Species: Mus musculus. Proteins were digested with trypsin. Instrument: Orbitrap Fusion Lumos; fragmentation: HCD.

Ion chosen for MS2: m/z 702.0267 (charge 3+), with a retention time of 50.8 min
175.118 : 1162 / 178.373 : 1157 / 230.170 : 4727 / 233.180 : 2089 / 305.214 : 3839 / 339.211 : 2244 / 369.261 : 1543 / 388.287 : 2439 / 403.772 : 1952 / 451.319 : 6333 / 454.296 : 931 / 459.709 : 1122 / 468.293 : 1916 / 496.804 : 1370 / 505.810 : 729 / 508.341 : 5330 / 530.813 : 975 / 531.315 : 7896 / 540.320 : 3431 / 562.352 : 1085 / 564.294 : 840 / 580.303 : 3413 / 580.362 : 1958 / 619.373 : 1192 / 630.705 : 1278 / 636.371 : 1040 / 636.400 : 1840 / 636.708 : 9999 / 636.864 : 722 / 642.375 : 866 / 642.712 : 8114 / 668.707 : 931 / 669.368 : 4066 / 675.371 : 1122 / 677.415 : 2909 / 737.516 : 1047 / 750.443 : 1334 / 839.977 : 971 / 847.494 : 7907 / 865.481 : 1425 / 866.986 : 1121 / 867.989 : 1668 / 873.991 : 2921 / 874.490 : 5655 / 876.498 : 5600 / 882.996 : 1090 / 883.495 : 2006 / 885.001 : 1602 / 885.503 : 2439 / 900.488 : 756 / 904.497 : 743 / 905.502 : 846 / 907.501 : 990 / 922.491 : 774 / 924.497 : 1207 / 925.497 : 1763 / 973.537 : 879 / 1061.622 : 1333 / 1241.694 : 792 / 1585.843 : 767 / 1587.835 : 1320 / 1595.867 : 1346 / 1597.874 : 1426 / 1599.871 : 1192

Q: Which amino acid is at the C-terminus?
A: Residue: lysine (K).

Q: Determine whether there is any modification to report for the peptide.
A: Yes. Reportable: a TMTpro tag on the N-terminus, a TMTpro tag on K1, phosphorylation on S2, phosphorylation on S5 and a TMTpro tag on K10.

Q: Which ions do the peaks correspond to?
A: cleaved tag (305.214), b1++ (369.261), b2-H3PO4++ (403.772), y1 (451.319), b3-H3PO4++ (468.293), b4-H3PO4++ (496.804), y2 (508.341), b5-H3PO4++ (580.303), y3-NH3 (619.373), y3 (636.400), prec-H3PO4+++ (669.368), b1 (737.516), y4 (750.443), y5 (847.494), y7-H3PO4 (973.537)

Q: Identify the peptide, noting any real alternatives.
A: [TMTpro]-K[TMTpro]S[Phospho]EGS[Phospho]PNQGK[TMTpro] - near certain

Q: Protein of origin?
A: Ribosome-binding protein 1 (Rrbp1, Q99PL5), residues 762 to 771.